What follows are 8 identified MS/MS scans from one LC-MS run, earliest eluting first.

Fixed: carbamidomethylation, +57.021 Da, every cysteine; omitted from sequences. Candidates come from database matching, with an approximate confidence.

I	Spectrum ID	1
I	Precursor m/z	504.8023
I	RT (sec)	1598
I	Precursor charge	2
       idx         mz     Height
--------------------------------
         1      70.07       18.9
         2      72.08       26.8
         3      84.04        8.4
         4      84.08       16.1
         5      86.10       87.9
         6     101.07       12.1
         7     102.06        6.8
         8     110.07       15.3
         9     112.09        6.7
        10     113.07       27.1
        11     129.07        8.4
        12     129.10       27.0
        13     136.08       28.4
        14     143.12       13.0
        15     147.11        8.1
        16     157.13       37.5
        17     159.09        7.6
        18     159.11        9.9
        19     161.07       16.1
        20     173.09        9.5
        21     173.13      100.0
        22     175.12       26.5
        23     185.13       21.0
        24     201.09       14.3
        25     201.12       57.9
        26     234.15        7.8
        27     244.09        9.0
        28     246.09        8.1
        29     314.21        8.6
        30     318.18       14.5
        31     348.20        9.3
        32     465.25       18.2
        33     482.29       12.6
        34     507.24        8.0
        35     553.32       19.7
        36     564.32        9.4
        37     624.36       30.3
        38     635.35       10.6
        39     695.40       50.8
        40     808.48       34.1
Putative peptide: TVIAAAGHIR
Confidence: 0.99
Precursor error: +2.4 ppm
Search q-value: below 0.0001
Stretches of unproven order: T1-V2, G7-I9
Peaks accounted for: 175.12 y(1); 482.29 y(4); 553.32 y(5); 624.36 y(6); 695.40 y(7); 348.20 y(7)++; 808.48 y(8); 201.12 b(2); 314.21 b(3); 173.13 a(2); 101.07 int AG-CO; 129.07 int AG; 157.13 int IA-CO; 185.13 int IA; 72.08 V immonium; 86.10 L/I immonium; 110.07 H immonium; 112.09 R-NH3 immonium

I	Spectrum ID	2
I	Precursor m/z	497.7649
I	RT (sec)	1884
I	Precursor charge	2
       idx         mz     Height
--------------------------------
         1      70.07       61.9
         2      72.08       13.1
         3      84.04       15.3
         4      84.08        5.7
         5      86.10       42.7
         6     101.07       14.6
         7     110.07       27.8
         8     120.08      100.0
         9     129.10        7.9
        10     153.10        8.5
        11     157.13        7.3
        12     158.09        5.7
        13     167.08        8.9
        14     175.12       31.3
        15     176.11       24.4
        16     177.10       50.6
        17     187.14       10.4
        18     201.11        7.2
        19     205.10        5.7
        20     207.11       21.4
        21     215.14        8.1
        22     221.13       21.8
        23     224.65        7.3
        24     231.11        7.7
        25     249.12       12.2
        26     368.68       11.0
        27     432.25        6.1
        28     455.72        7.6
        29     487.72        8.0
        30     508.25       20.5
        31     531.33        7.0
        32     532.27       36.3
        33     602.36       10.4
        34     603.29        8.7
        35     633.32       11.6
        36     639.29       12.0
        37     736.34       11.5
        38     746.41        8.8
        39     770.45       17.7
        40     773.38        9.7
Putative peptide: FTLTPSSGGK
Confidence: 0.90
Precursor error: +2.1 ppm
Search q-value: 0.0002
Stretches of unproven order: F1-T2, P5-K10
Peaks accounted for: 532.27 y(6); 633.32 y(7); 746.41 y(8); 249.12 b(2); 129.10 y(1)-H2O; 231.11 b(2)-H2O; 773.38 b(8)-H2O; 221.13 a(2); 187.14 int TL-CO; 215.14 int TL; 70.07 P immonium; 84.08 K-NH3 immonium; 86.10 L/I immonium; 120.08 F immonium

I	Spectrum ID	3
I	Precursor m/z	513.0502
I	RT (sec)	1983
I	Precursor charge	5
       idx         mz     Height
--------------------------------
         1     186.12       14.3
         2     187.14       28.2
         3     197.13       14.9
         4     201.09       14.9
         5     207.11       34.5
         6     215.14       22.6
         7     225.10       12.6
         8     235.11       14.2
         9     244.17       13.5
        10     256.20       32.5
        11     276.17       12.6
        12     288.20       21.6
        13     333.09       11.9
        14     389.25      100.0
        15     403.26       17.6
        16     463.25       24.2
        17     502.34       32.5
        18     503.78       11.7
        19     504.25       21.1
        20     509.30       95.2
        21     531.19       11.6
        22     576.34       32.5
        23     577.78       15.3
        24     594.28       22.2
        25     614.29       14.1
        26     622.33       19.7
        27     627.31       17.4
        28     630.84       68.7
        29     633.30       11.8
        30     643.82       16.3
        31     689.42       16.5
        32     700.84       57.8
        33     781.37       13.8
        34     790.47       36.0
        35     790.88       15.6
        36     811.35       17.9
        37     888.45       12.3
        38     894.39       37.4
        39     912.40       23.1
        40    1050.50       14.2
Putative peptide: GLRDGDAEVHHVNPTCGDEITLR
Confidence: 0.90
Precursor error: +2.2 ppm
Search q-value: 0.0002
Stretches of unproven order: G1-D6, A7-H10, P14-E19, L22-R23
Peaks accounted for: 288.20 y(2); 389.25 y(3); 502.34 y(4); 614.29 b(6); 1050.50 b(10); 594.28 b(11)++; 643.82 b(12)++; 700.84 b(13)++; 186.12 y(3)-H2O++; 790.88 b(15)-H2O++; 333.09 int CGD; 531.19 int PTCGD

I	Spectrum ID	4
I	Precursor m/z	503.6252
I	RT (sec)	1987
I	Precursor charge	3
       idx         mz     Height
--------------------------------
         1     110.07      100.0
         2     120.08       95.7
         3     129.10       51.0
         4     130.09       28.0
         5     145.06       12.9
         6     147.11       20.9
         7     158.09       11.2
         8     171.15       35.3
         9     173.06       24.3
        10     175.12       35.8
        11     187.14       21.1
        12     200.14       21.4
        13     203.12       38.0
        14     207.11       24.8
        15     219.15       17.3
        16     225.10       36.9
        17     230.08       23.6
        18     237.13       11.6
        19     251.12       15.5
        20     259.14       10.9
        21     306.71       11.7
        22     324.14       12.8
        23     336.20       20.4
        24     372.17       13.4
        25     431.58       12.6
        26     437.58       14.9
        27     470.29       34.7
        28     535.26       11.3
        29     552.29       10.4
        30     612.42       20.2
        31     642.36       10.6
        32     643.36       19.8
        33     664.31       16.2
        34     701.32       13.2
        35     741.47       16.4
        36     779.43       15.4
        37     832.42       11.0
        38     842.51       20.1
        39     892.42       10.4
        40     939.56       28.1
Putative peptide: VVHSFPTEIRPVK
Confidence: 0.99
Precursor error: +1.8 ppm
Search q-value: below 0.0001
Stretches of unproven order: S4-F5, I9-V12
Peaks accounted for: 147.11 y(1); 612.42 y(5); 306.71 y(5)++; 741.47 y(6); 842.51 y(7); 939.56 y(8); 470.29 y(8)++; 437.58 y(11)+++; 336.20 b(3); 129.10 y(1)-H2O; 130.09 y(1)-NH3; 203.12 b(4)-H2O++; 552.29 b(5)-H2O; 171.15 a(2); 225.10 int HS; 237.13 int VH; 372.17 int HSF; 110.07 H immonium; 120.08 F immonium

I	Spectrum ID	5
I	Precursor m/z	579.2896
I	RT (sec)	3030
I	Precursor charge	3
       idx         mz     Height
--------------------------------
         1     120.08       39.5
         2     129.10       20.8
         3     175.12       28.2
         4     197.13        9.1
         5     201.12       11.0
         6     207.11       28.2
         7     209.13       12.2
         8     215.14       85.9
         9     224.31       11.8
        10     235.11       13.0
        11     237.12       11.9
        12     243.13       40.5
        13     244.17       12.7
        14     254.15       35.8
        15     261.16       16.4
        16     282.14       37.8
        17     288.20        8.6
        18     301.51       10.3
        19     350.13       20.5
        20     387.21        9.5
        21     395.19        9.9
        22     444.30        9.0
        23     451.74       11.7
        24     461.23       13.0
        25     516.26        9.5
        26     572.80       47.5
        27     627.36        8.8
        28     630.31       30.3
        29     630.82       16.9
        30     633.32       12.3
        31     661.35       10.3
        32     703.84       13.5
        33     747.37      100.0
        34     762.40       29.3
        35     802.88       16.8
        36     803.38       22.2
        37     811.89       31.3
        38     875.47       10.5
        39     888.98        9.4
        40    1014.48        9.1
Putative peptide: LESFDLEEEAERLR
Confidence: 0.99
Precursor error: +2.6 ppm
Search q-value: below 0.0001
Stretches of unproven order: E9-E11
Peaks accounted for: 175.12 y(1); 288.20 y(2); 444.30 y(3); 387.21 y(6)++; 451.74 y(7)++; 516.26 y(8)++; 572.80 y(9)++; 630.31 y(10)++; 703.84 y(11)++; 747.37 y(12)++; 811.89 y(13)++; 243.13 b(2); 627.36 y(5)-NH3; 1014.48 y(8)-NH3; 802.88 y(13)-H2O++; 803.38 y(13)-NH3++; 215.14 a(2); 207.11 int SF-CO; 235.11 int SF; 350.13 int SFD; 120.08 F immonium

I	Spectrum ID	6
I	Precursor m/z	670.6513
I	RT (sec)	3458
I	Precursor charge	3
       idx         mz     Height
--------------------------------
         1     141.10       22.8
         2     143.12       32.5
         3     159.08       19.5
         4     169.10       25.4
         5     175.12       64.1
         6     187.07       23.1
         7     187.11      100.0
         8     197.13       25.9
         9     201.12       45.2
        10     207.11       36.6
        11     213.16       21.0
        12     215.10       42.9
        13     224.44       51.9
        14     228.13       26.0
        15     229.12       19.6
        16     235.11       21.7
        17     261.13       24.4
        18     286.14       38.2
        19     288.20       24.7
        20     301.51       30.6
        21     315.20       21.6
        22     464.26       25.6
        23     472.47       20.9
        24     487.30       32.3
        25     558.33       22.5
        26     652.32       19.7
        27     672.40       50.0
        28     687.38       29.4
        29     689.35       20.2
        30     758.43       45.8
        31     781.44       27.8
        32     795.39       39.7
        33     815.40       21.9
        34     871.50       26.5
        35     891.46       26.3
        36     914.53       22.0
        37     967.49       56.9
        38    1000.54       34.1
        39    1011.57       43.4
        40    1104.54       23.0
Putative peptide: EGFSPDSVSHGEGFLAAFR
Confidence: 0.90
Precursor error: +2.1 ppm
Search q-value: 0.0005
Stretches of unproven order: E1-G2, F3-S4, P5-D6, S7-S9, G11-E12, G13-L15, A16-F18
Peaks accounted for: 175.12 y(1); 464.26 y(4); 781.44 y(7); 967.49 y(9); 1104.54 y(10); 689.35 y(13)++; 795.39 y(15)++; 187.07 b(2); 159.08 a(2)

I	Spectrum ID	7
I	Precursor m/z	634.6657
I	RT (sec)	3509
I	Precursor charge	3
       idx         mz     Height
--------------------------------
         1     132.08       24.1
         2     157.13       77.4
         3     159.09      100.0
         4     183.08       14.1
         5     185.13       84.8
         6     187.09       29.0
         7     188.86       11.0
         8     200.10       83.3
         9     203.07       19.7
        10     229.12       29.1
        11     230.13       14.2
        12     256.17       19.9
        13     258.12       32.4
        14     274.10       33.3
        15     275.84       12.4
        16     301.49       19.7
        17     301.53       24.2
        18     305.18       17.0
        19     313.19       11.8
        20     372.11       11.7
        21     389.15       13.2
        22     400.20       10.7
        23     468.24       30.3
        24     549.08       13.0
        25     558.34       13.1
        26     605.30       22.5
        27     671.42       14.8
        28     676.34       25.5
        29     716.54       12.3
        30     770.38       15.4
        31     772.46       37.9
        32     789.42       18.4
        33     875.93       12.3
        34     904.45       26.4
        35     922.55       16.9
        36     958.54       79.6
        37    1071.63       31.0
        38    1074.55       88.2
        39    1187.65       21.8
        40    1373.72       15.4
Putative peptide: IAAWSDAIGLDLAHYGTK
Confidence: 0.99
Precursor error: +3.7 ppm
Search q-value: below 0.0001
Stretches of unproven order: I1-A2, W4-S5, D6-A7, G9-L10, G16-K18
Peaks accounted for: 305.18 y(3); 468.24 y(4); 605.30 y(5); 676.34 y(6); 789.42 y(7); 904.45 y(8); 1074.55 y(10); 1187.65 y(11); 1373.72 y(13); 185.13 b(2); 256.17 b(3); 157.13 a(2); 203.07 int SD; 229.12 int LD; 230.13 int AW-CO; 258.12 int AW; 274.10 int SDA; 159.09 W immonium

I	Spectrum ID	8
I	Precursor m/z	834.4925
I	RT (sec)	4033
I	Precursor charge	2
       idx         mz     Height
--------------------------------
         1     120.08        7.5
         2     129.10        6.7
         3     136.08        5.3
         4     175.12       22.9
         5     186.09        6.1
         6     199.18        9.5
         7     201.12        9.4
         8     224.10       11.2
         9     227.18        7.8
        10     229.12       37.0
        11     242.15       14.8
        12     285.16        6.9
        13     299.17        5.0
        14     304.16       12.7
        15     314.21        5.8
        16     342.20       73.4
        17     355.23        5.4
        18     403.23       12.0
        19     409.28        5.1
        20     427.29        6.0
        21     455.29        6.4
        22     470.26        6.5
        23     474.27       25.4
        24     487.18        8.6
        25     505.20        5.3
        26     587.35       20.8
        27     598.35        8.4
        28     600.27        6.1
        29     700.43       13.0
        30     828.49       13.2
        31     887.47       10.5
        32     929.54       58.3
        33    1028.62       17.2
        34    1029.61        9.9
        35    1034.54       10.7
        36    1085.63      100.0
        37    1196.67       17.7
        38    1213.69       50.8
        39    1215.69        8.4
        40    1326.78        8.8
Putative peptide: LDLLQGVTQLIAVER
Confidence: 0.99
Precursor error: +5.2 ppm
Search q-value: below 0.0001
Stretches of unproven order: L1-D2
Peaks accounted for: 175.12 y(1); 304.16 y(2); 403.23 y(3); 474.27 y(4); 587.35 y(5); 700.43 y(6); 828.49 y(7); 929.54 y(8); 1028.62 y(9); 1085.63 y(10); 1213.69 y(11); 1326.78 y(12); 229.12 b(2); 342.20 b(3); 455.29 b(4); 1196.67 y(11)-NH3; 598.35 y(11)-H2O++; 201.12 a(2); 314.21 a(3); 427.29 a(4); 186.09 int QG; 199.18 int LL-CO; 227.18 int LL; 242.15 int LQ; 285.16 int QGV; 299.17 int LQG; 355.23 int LLQ; 470.26 int DLLQ

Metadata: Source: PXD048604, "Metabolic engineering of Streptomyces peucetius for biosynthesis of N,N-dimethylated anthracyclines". The analysed material came from Streptomyces peucetius subsp. caesius. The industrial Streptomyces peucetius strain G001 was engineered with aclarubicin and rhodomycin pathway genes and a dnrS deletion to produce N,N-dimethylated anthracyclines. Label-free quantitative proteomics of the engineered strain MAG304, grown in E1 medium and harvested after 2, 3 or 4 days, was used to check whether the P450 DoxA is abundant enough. Proteolysis was carried out with trypsin. The peptide ions were fragmented by HCD; the mass spectrometer was Q Exactive HF.